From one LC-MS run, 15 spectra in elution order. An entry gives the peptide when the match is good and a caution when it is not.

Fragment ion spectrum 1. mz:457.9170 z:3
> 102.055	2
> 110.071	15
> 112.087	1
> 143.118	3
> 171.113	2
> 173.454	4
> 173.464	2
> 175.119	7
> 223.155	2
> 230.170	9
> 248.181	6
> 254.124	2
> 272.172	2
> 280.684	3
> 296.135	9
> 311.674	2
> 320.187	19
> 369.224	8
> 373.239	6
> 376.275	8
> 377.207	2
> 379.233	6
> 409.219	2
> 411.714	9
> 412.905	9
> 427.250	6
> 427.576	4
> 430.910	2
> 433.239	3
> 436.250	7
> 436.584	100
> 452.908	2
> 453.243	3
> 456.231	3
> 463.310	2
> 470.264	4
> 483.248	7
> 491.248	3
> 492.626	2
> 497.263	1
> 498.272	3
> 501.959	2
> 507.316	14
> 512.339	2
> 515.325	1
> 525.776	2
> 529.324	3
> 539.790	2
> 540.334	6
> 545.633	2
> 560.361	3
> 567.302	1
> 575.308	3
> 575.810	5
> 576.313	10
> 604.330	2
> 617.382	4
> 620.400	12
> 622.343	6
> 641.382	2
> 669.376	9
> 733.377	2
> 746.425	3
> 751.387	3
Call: (+229.16)-M(+15.99)NLENRPPR
Assignment confidence: confident, 99%
Other candidates: nothing close
Molecular formula: C54[13C]4H99N18[15N]O17S; Monoisotopic mass: 1370.7292 Da; Precursor error: +0.0 ppm
What each peak is: 102.06: imm E; 112.09: imm R-NH3; 175.12: y1; 230.17: cleaved tag; 272.17: y2; 311.67: y5-NH3++; 320.19: y5++; 369.22: y3; 377.21: b1; 427.25: b2-CH4SO; 436.58: precursor-CH4SO+++; 491.25: b2; 498.27: y8++; 507.32: y4-H2O; 540.33: b3-CH4SO; 604.33: b3; 622.34: y5-NH3; 669.38: b4-CH4SO; 733.38: b4; 751.39: y6-NH3

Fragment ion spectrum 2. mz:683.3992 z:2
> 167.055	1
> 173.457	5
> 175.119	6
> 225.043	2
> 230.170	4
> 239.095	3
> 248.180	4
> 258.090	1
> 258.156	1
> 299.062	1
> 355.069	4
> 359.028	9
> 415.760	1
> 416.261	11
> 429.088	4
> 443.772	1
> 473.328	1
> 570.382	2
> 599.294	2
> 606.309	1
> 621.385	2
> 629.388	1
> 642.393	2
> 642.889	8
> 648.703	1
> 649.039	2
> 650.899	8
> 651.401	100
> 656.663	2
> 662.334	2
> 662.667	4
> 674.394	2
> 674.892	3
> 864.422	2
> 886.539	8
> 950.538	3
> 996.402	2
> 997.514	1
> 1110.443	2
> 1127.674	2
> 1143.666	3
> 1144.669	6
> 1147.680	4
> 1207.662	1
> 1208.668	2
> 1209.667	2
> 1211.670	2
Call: (+229.16)-M(+15.99)K(+229.16)TDIQR
Assignment confidence: fairly confident, 85%
Other candidates: nothing close
Molecular formula: C52[13C]8H106N14[15N]2O17S; Monoisotopic mass: 1364.7852 Da; Precursor error: -1.0 ppm
What each peak is: 175.12: y1; 230.17: cleaved tag; 416.26: y3; 651.40: precursor-CH4SO++; 674.39: precursor-H2O++; 674.89: precursor-NH3++; 886.54: b4-CH4SO; 950.54: b4

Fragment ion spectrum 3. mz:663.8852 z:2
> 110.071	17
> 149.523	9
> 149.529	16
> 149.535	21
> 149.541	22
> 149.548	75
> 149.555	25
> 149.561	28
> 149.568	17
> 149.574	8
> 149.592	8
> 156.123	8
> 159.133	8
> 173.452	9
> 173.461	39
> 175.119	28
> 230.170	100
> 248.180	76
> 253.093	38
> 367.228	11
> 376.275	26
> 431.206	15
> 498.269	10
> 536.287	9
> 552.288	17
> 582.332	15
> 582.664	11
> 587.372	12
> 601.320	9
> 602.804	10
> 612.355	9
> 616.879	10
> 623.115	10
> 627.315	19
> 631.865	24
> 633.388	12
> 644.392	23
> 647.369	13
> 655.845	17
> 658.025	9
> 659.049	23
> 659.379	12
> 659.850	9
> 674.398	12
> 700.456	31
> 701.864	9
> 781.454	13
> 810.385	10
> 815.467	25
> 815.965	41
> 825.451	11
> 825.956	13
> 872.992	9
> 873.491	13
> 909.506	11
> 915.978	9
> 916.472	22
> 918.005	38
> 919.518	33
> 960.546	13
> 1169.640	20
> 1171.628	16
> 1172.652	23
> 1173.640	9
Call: (+229.16)-HMEPQVK(+229.16)
Assignment confidence: leaning, 75%
Other candidates: nothing close
What each peak is: 110.07: imm H; 230.17: cleaved tag; 367.23: b1; 376.28: y1; 498.27: b2; 627.32: b3; 700.46: y4; 960.55: y6

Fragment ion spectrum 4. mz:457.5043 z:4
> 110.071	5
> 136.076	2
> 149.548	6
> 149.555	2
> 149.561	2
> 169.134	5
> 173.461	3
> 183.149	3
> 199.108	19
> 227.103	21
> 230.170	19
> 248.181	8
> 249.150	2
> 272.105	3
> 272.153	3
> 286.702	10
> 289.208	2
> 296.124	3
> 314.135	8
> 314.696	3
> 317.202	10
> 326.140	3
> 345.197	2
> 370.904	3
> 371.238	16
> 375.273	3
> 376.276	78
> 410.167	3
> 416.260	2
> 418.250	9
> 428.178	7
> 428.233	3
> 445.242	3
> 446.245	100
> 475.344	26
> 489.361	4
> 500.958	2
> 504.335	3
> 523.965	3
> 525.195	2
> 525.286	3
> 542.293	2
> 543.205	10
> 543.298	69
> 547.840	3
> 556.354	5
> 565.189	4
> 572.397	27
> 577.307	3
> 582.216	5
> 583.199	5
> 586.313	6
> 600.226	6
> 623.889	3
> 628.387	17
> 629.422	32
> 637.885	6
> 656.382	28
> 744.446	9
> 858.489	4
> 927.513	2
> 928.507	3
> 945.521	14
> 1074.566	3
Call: (+229.16)-SEPIPESNDGPVK(+229.16)
Assignment confidence: confident, 99%
Other candidates: nothing close
Molecular formula: C74[13C]8H133N17[15N]2O27; Monoisotopic mass: 1825.9827 Da; Precursor error: +2.9 ppm
What each peak is: 199.11: int. EP-CO; 227.10: int. EP; 230.17: cleaved tag; 286.70: y3++; 289.21: a1; 296.12: int. PES-H2O; 314.14: int. PES; 317.20: b1; 376.28: y1; 418.25: a2; 428.18: int. PESN; 428.23: b2-H2O; 446.25: b2; 475.34: y2; 525.29: b3-H2O; 543.21: int. PESND; 543.30: b3; 572.40: y3; 577.31: y9-H2O++; 586.31: y9++; 600.23: int. PESNDG; 628.39: a4; 629.42: y4; 656.38: b4; 744.45: y5; 858.49: y6; 927.51: y7-H2O; 945.52: y7; 1074.57: y8

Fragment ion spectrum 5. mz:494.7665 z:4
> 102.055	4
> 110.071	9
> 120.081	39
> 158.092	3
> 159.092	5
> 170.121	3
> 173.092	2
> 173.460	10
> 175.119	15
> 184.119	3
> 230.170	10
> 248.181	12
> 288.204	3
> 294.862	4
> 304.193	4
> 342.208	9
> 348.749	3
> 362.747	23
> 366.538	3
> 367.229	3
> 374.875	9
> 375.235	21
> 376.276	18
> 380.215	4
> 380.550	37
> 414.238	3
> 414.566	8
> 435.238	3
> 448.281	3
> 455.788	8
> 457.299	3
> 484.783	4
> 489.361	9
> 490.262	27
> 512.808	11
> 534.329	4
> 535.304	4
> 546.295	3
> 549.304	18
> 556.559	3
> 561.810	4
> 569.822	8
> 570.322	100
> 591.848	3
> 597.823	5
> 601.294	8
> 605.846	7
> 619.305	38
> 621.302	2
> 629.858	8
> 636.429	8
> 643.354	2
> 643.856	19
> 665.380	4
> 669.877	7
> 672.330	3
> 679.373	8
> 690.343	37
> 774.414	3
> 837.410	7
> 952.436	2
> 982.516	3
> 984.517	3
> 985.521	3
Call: (+229.16)-HK(+229.16)WNDFAEDSLR
Assignment confidence: confident, 99%
Other candidates: nothing close
Molecular formula: C83[13C]8H136N22[15N]2O25; Monoisotopic mass: 1975.0318 Da; Precursor error: +2.6 ppm
What each peak is: 102.06: imm E; 110.07: imm H; 120.08: imm F; 158.09: y1-NH3; 159.09: imm W; 175.12: y1; 184.12: b1++; 230.17: cleaved tag; 288.20: y2; 304.19: b3+++; 342.21: b4+++; 362.75: b2++; 367.23: b1; 375.24: y3; 380.55: b5+++; 455.79: b3++; 490.26: y4; 512.81: b4++; 561.81: b5-NH3++; 570.32: b5++; 601.29: y5-H2O; 619.31: y5; 643.86: b6++; 672.33: y6-H2O; 679.37: b7++; 690.34: y6; 837.41: y7; 952.44: y8

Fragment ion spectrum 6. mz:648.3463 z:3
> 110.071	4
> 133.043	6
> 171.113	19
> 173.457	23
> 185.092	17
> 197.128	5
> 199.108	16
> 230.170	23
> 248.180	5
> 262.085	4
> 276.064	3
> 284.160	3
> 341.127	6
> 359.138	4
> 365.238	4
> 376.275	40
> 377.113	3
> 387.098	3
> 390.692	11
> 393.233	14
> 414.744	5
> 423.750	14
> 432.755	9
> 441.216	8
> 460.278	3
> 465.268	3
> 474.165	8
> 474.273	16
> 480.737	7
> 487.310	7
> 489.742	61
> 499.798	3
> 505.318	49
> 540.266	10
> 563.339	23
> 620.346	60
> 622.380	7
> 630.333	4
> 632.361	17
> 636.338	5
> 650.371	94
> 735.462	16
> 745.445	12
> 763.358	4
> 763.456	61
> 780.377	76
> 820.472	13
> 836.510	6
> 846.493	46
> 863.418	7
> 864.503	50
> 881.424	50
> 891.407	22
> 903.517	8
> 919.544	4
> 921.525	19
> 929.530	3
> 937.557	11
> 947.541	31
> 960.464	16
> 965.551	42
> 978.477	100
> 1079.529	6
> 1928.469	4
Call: (+229.16)-YLGSLTTPTC(+57.02)DEK(+229.16)
Assignment confidence: confident, 99%
Other candidates: nothing close
Molecular formula: C79[13C]8H141N17[15N]2O28S; Monoisotopic mass: 1942.0123 Da; Precursor error: +2.4 ppm
What each peak is: 133.04: imm C(cam); 171.11: int. LG; 199.11: int. TP; 230.17: cleaved tag; 262.09: int. TC(+57.02); 276.06: int. C(+57.02)D; 341.13: int. PTC(+57.02)-H2O; 359.14: int. PTC(+57.02); 365.24: a1; 376.28: y1; 377.11: int. TC(+57.02)D; 390.69: y4++; 393.23: b1; 441.22: y5++; 474.17: int. PTC(+57.02)D; 480.74: y6-H2O++; 487.31: y2-H2O; 489.74: y6++; 505.32: y2; 540.27: y7++; 563.34: b3; 620.35: y3; 622.38: a4; 632.36: b4-H2O; 650.37: b4; 735.46: a5; 745.45: b5-H2O; 763.46: b5; 780.38: y4; 836.51: a6; 846.49: b6-H2O; 863.42: y5-H2O; 864.50: b6; 881.42: y5; 937.56: a7; 947.54: b7-H2O; 960.46: y6-H2O; 965.55: b7; 978.48: y6; 1079.53: y7

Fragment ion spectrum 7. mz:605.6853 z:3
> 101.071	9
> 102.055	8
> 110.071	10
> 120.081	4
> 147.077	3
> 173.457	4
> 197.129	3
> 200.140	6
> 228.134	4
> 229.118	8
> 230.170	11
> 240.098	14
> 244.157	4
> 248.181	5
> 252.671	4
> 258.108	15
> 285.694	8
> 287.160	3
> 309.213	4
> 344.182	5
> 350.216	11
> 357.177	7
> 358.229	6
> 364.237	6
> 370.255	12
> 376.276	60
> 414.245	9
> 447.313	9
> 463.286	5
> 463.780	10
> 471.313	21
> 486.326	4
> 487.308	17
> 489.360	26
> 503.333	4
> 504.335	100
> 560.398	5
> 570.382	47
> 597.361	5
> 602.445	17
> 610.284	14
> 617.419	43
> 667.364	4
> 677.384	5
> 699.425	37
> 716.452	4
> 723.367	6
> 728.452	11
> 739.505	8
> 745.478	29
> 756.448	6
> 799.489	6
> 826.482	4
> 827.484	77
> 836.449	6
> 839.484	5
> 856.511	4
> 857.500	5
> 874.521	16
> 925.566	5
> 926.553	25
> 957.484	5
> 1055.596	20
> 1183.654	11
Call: (+229.16)-LGENNAELNALAK(+229.16)
Assignment confidence: fairly confident, 90%
Other candidates: nothing close
Molecular formula: C73[13C]8H137N19[15N]2O25; Monoisotopic mass: 1814.0304 Da; Precursor error: +2.0 ppm
What each peak is: 102.06: imm E; 230.17: cleaved tag; 376.28: y1; 447.31: y2; 560.40: y3; 728.45: y5-NH3; 745.48: y5; 957.48: b7

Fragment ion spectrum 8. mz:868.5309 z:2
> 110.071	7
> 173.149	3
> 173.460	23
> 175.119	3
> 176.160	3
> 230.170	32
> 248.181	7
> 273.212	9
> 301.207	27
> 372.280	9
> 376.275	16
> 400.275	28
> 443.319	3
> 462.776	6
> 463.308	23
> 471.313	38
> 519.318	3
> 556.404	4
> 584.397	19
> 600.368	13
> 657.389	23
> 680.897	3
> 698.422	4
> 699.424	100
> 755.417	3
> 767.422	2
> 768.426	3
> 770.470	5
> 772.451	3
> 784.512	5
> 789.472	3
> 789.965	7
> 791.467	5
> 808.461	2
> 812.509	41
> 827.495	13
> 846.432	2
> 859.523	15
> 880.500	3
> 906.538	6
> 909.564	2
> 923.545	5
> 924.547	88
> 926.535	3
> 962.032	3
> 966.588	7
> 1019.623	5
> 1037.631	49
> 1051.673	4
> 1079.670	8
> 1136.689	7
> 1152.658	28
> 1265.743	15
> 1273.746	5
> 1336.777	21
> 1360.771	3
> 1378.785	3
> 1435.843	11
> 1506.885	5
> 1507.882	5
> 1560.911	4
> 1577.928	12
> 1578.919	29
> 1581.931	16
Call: (+229.16)-AVAIDLPGLGHSK(+229.16)
Assignment confidence: confident, 99%
Other candidates: nothing close
Molecular formula: C73[13C]8H136N18[15N]2O21; Monoisotopic mass: 1735.0398 Da; Precursor error: +4.3 ppm
What each peak is: 110.07: imm H; 230.17: cleaved tag; 273.21: a1; 301.21: b1; 372.28: a2; 376.28: y1; 400.28: b2; 443.32: a3; 462.78: y7++; 463.31: y2; 471.31: b3; 519.32: y8++; 556.40: a4; 584.40: b4; 600.37: y3; 657.39: y4; 680.90: b12++; 699.42: b5; 770.47: y5; 784.51: a6; 812.51: b6; 827.50: y6; 859.52: precursor-H2O++; 906.54: y7-H2O; 909.56: b7; 924.55: y7; 966.59: b8; 1019.62: y8-H2O; 1037.63: y8; 1051.67: a9; 1079.67: b9; 1136.69: b10; 1152.66: y9; 1265.74: y10; 1273.75: b11; 1336.78: y11; 1360.77: b12; 1435.84: y12

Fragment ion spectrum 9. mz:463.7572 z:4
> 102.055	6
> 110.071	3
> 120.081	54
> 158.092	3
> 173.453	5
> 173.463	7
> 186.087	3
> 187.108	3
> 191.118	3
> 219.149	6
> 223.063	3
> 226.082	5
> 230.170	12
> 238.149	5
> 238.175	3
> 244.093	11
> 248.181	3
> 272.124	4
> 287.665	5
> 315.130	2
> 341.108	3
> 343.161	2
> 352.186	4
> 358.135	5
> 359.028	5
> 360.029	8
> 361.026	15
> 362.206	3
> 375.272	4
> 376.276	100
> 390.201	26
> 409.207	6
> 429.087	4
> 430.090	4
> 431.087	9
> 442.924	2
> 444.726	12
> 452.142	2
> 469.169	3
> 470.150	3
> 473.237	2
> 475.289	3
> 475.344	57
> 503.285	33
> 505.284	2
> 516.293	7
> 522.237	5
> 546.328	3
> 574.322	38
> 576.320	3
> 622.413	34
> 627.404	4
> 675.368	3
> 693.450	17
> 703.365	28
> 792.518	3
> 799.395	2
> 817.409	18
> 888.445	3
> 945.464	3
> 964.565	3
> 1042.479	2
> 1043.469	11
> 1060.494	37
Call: (+229.16)-C(+57.02)LAENAGDVAFVK(+229.16)
Assignment confidence: confident, 99%
Other candidates: nothing close
Molecular formula: C76[13C]8H136N18[15N]2O24S; Monoisotopic mass: 1850.9966 Da; Precursor error: +1.7 ppm
What each peak is: 102.06: imm E; 120.08: imm F; 158.09: int. NA-CO; 186.09: int. NA; 226.08: int. EN-H2O; 230.17: cleaved tag; 238.18: y2++; 244.09: int. EN; 272.12: int. GDV; 315.13: int. AEN; 343.16: int. AGDV; 358.14: int. NAGD; 362.21: a1; 376.28: y1; 390.20: b1; 475.29: a2; 475.34: y2; 503.29: b2; 546.33: a3; 574.32: b3; 622.41: y3; 675.37: y11++; 693.45: y4; 703.37: b4; 792.52: y5; 799.40: b5-H2O; 817.41: b5; 888.45: b6; 945.46: b7; 964.57: y7; 1042.48: b8-H2O; 1043.47: b8-NH3; 1060.49: b8

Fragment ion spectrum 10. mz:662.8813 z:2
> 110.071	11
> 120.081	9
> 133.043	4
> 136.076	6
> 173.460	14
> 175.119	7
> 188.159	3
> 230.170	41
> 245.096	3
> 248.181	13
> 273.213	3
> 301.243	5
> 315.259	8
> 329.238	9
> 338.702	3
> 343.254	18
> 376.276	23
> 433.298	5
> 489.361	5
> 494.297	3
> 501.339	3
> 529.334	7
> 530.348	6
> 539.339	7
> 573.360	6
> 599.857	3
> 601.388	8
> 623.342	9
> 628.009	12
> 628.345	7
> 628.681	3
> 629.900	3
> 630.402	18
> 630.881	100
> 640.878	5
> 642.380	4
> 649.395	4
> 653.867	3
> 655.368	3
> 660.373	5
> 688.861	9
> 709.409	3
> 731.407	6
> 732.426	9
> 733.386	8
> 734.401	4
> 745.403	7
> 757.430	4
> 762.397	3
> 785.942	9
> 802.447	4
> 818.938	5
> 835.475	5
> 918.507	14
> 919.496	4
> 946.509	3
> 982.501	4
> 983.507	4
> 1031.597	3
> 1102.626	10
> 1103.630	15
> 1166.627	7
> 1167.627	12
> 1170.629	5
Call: (+229.16)-LWMAAM(+15.99)K(+229.16)
Assignment confidence: fairly confident, 90%
Other candidates: nothing close
Molecular formula: C55[13C]8H103N11[15N]2O13S2; Monoisotopic mass: 1323.7449 Da; Precursor error: +2.4 ppm
What each peak is: 230.17: cleaved tag; 315.26: a1; 343.25: b1; 376.28: y1; 501.34: a2; 529.33: b2; 530.35: y3-CH4SO; 601.39: y4-CH4SO; 630.88: precursor-CH4SO++; 653.87: precursor-H2O++; 660.37: b3; 731.41: b4; 732.43: y5-CH4SO; 802.45: b5; 918.51: y6-CH4SO; 982.50: y6; 983.51: y6 isotope

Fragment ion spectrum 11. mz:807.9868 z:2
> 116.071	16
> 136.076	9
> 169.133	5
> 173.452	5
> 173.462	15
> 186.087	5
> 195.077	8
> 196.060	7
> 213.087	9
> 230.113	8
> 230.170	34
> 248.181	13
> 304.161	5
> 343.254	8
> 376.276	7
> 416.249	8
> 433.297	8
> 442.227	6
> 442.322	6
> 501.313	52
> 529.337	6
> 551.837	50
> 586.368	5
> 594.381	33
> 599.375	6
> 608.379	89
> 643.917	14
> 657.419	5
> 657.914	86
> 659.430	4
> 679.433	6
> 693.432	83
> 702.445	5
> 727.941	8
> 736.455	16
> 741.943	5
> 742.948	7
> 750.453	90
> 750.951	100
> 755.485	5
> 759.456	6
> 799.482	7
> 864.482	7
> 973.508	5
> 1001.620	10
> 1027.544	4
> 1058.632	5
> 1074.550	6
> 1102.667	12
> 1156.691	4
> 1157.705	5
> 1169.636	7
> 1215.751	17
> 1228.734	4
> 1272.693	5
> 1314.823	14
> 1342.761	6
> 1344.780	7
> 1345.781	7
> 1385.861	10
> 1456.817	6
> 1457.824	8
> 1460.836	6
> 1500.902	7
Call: (+229.16)-WIK(+229.16)DTIVANP
Assignment confidence: confident, 99%
Other candidates: nothing close
Molecular formula: C70[13C]8H125N15[15N]2O19; Monoisotopic mass: 1613.9547 Da; Precursor error: +2.7 ppm
What each peak is: 116.07: y1; 186.09: int. AN; 213.09: y2-NH3; 230.11: y2; 230.17: cleaved tag; 416.25: b1; 529.34: b2; 551.84: b5++; 599.38: b6-H2O++; 608.38: b6++; 657.91: b7++; 693.43: b8++; 741.94: b9-NH3++; 750.45: b9++; 750.95: b9++ isotope; 1001.62: b4; 1102.67: b5; 1215.75: b6; 1314.82: b7; 1385.86: b8

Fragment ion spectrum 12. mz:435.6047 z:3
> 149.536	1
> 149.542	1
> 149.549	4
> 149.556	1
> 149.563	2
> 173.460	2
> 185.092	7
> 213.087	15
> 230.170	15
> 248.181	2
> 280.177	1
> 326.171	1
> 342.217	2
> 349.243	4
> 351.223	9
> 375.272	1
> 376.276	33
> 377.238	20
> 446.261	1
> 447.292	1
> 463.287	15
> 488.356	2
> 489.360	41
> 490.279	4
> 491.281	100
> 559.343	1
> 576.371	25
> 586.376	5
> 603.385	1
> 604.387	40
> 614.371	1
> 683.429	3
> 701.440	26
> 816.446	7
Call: (+229.16)-FNIPDLK(+229.16)
Assignment confidence: confident, 99%
Other candidates: nothing close
Molecular formula: C56[13C]8H103N11[15N]2O15; Monoisotopic mass: 1303.7906 Da; Precursor error: +1.3 ppm
What each peak is: 185.09: int. PD-CO; 213.09: int. PD; 230.17: cleaved tag; 326.17: int. IPD; 342.22: y4-H2O++; 349.24: a1; 351.22: y4++; 376.28: y1; 377.24: b1; 463.29: a2; 489.36: y2; 491.28: b2; 576.37: a3; 586.38: y3-H2O; 604.39: y3; 683.43: y4-H2O; 701.44: y4; 816.45: b5

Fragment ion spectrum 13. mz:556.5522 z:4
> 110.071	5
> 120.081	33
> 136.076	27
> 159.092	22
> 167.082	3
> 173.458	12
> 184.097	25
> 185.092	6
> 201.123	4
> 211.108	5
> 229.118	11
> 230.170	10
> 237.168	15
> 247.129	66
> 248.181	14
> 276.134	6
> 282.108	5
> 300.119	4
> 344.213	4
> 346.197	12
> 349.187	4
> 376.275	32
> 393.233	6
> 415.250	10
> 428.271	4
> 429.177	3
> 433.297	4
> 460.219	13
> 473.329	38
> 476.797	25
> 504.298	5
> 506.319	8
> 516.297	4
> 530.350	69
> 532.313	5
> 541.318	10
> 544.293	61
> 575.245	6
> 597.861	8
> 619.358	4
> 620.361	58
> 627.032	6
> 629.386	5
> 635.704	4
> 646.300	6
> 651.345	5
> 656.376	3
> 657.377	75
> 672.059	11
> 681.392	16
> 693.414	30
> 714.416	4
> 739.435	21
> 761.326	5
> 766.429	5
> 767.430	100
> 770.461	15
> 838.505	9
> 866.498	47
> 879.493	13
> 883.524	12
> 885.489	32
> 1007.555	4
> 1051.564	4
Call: (+229.16)-NAELIDPSFQWYGPK(+229.16)
Assignment confidence: confident, 99%
Other candidates: nothing close
Molecular formula: C99[13C]8H157N21[15N]2O28; Monoisotopic mass: 2222.1777 Da; Precursor error: +0.9 ppm
What each peak is: 120.08: imm F; 136.08: imm Y; 159.09: imm W; 167.08: int. PS-H2O; 185.09: int. PS; 201.12: int. ID-CO; 229.12: int. ID; 230.17: cleaved tag; 237.17: y2++; 276.13: int. FQ; 282.11: int. DPS-H2O; 300.12: int. DPS; 344.21: b1; 376.28: y1; 415.25: b2; 460.22: int. PSFQ; 473.33: y2; 516.30: a3; 530.35: y3; 544.29: b3; 629.39: a4; 646.30: int. PSFQW; 657.38: b4; 693.41: y4; 770.46: b5; 879.49: y5; 885.49: b6; 1007.56: y6; 1051.56: b8-H2O

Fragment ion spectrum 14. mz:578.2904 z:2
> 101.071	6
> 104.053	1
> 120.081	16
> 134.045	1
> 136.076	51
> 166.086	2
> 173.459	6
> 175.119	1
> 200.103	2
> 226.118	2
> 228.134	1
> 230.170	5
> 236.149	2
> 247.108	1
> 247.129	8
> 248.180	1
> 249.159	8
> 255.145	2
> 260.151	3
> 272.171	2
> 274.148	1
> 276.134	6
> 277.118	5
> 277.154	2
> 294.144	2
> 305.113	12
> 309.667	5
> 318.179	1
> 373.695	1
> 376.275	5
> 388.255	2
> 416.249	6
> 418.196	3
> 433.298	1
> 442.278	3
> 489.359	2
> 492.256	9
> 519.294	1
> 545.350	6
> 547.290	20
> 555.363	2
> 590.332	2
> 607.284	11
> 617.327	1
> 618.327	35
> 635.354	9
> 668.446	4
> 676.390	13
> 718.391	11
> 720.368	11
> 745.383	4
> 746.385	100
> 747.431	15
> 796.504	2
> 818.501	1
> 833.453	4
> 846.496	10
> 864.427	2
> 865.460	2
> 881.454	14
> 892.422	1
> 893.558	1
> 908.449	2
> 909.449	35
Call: (+229.16)-WMAQYID
Assignment confidence: confident, 99%
Other candidates: nothing close
Molecular formula: C51[13C]4H79N10[15N]O14S; Monoisotopic mass: 1154.5633 Da; Precursor error: +2.5 ppm
What each peak is: 101.07: imm Q; 104.05: imm M; 134.05: y1; 136.08: imm Y; 200.10: int. AQ; 230.17: cleaved tag; 247.13: y2; 249.16: int. YI-CO; 277.15: int. YI; 388.26: a1; 416.25: b1; 519.29: a2; 547.29: b2; 590.33: a3; 618.33: b3; 718.39: a4; 746.39: b4; 881.45: a5; 892.42: b5-NH3; 909.45: b5

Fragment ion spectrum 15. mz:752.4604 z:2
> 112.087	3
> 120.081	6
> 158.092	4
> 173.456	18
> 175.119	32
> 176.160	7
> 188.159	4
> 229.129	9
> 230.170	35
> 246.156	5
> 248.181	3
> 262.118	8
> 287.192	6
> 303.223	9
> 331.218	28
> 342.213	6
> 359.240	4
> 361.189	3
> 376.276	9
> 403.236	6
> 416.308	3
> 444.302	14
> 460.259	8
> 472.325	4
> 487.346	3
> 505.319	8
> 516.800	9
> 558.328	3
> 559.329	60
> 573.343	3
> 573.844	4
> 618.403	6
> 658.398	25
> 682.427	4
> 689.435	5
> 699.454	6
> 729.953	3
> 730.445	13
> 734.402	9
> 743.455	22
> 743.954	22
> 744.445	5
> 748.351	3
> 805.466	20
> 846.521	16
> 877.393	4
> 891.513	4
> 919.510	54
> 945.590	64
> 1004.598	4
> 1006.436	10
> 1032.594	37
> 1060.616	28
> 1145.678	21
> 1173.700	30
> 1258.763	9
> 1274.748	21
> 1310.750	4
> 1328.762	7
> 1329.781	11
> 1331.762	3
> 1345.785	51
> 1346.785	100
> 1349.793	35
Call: (+229.16)-TLDVFNIILAR
Assignment confidence: confident, 99%
Other candidates: nothing close
Molecular formula: C67[13C]4H119N16[15N]O18; Monoisotopic mass: 1502.9024 Da; Precursor error: +2.6 ppm
What each peak is: 112.09: imm R-NH3; 120.08: imm F; 158.09: y1-NH3; 175.12: y1; 229.13: y2-NH3; 230.17: cleaved tag; 246.16: y2; 262.12: int. FN; 303.22: a1; 331.22: b1; 342.21: y3-NH3; 359.24: y3; 361.19: int. VFN; 416.31: a2; 444.30: b2; 472.33: y4; 559.33: b3; 658.40: b4; 682.43: y6-NH3; 699.45: y6; 743.46: precursor-H2O++; 743.95: precursor-H2O++ isotope; 805.47: b5; 846.52: y7; 891.51: a6; 919.51: b6; 945.59: y8; 1004.60: a7; 1032.59: b7; 1060.62: y9; 1145.68: b8; 1173.70: y10; 1258.76: b9

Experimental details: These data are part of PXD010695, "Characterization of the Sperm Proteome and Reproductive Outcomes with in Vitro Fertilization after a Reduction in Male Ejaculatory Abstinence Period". Taxon: Homo sapiens. Sperm proteins digested with trypsin; label-free LC-MS/MS proteomics and analysis of lysine modifications (trimethyl, butyryl, propionyl, malonyl). Conditions of this sample: material: sperm from semen; clinical group: normal. Digest: trypsin. Fragment spectra were generated by HCD and measured on Orbitrap Fusion.